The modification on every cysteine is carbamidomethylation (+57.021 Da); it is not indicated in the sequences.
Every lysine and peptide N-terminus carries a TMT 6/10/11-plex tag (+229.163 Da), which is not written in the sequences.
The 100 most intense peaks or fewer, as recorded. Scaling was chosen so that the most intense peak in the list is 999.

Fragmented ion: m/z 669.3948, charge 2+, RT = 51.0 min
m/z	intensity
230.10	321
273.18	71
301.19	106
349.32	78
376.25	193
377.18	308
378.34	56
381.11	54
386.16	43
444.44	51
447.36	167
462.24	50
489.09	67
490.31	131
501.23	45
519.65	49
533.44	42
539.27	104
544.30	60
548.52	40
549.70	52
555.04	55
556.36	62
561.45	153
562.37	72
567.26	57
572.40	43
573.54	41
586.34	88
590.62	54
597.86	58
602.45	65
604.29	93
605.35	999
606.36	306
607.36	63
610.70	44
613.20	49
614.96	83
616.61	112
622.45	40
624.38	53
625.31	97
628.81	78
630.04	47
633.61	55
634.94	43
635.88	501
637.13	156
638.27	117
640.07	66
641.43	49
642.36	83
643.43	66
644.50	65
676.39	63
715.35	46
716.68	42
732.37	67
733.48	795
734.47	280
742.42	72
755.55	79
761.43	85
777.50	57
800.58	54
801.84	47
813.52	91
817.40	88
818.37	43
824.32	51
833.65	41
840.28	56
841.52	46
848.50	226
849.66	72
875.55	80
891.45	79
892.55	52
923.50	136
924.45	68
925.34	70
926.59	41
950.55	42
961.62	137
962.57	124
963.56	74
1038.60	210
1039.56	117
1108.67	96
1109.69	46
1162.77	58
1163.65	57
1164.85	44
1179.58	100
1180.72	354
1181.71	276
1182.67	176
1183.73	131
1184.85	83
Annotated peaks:
| m/z | ion |
|---|---|
| 376.25 | y1 +K |
| 447.36 | y2 +A |
| 561.45 | y3 +N |
| 733.48 | y5 +AT |
| 848.50 | y6 +D |
| 961.62 | y7 +L |
| 377.18 | b1 +F |
| 490.31 | b2 +L |
| 605.35 | b3 +D |
| 676.39 | b4 +A |
| 777.50 | b5 +T |
| 891.45 | b6 +N |
| 962.57 | b7 +A |
| 349.32 | a1 |
| 378.34 | b1 isotope |
| 562.37 | y3 isotope |
| 606.36 | b3 isotope |
| 734.47 | y5 isotope |
| 849.66 | y6 isotope |
| 892.55 | b6 isotope |
| 963.56 | b7 isotope |
Possible identities:
#1 FLDATNAK, firm
Calculated monoisotopic mass: 1336.7756 Da
Intensity explained: 40%
Cleavages seen: 7 of 7
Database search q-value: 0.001
From protein: Uncharacterized protein (PECAL_3P02920, A0A8J2SEP3)
Location: 296-303

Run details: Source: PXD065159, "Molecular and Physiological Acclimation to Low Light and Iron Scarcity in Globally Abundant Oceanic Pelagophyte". The sample originates from Pelagomonas calceolata. Conditions of this sample: strain: CCMP1756; material: cells; medium: Aquil synthetic seawater; mixed conditions: iron replete, deplete and resupply at high and low light, day and night, plus pooled reference; fraction: 4. Protein digestion was performed with trypsin. The spectra come from LTQ Orbitrap Velos, and fragmentation was by CID. Fragment masses are of low resolution, good to about 0.5 m/z.